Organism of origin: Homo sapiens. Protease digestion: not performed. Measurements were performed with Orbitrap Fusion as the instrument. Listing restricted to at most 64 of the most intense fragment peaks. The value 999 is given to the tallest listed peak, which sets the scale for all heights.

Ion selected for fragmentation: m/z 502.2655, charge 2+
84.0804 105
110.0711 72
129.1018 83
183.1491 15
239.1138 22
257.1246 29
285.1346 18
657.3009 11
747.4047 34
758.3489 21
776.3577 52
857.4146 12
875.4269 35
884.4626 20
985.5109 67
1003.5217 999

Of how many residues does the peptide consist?
The peptide is 9 residues long.

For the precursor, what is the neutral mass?
From (m/z − 1.00728) × 2 we get 1002.516 Da.

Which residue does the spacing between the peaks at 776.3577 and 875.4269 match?
The step is 99.0692; valine (V) has residue mass 99.0684 and matches it.

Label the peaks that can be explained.
257.12 y2, 776.36 y7, 875.43 y8, 747.40 b7, 884.46 b8, 239.11 y2-H2O, 758.35 y7-H2O, 857.41 y8-H2O, 1003.52 p, 84.08 immonium K-NH3, 110.07 immonium H

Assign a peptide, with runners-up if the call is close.
KVGESVFHT (99%)

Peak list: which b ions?
b7 and b8.

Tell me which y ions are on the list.
y2, y7 and y8.

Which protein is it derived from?
NADH dehydrogenase [ubiquinone] 1 alpha subcomplex subunit 13 (NDUFA13, Q9P0J0), residues 105 to 113.

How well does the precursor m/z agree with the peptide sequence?
The error is +3.0 ppm, given a calculated m/z of 502.2640.